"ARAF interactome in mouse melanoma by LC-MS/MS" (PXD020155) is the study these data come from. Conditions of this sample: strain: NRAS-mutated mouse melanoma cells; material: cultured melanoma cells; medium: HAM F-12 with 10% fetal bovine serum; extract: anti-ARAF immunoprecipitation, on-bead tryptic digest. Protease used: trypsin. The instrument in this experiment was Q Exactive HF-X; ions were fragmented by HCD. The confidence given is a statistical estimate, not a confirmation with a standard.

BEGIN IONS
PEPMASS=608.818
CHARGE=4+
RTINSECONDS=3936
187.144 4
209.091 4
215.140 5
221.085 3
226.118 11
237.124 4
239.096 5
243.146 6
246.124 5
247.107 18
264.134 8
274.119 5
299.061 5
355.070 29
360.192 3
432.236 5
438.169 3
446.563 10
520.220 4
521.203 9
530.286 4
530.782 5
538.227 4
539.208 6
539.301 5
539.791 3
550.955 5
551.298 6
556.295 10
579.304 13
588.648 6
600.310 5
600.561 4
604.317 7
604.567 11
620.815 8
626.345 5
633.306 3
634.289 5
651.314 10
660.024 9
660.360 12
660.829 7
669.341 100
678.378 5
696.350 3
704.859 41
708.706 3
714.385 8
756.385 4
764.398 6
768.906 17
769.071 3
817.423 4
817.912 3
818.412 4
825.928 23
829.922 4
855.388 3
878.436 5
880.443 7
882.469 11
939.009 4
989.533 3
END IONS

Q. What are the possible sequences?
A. {"QYYTLLNKAPEYLHRFYGR": "99%"}

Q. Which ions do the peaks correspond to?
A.
mz,ion
556.30,y8++
620.82,y9++
669.34,y10++
446.56,y10+++
704.86,y11++
768.91,y12++
825.93,y13++
550.96,y13+++
882.47,y14++
588.65,y14+++
939.01,y15++
626.35,y15+++
989.53,y16++
660.02,y16+++
714.39,y17+++
818.41,y6-NH3
660.83,y10-NH3++
696.35,y11-NH3++
817.42,y13-NH3++
274.12,b2-H2O
438.17,b3-NH3
538.23,b4-H2O
539.21,b4-NH3
651.31,b5-H2O
764.40,b6-H2O
878.44,b7-H2O
264.13,a2
604.32,p-H2O++++
604.57,p-NH3++++
187.14,int. TL-CO
215.14,int. TL
243.15,int. NK
660.36,y16+++ 13C

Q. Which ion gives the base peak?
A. The annotation at m/z 669.341 is y10++, which stands for the last 10 residues (PEYLHRFYGR), charge 2+.

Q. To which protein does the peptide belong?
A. Ras GTPase-activating protein-binding protein 2 (G3bp2, P97379), residues 18 to 36.

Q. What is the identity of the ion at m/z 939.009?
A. The annotation at m/z 939.009 is y15++, which stands for the last 15 residues (LLNKAPEYLHRFYGR), charge 2+.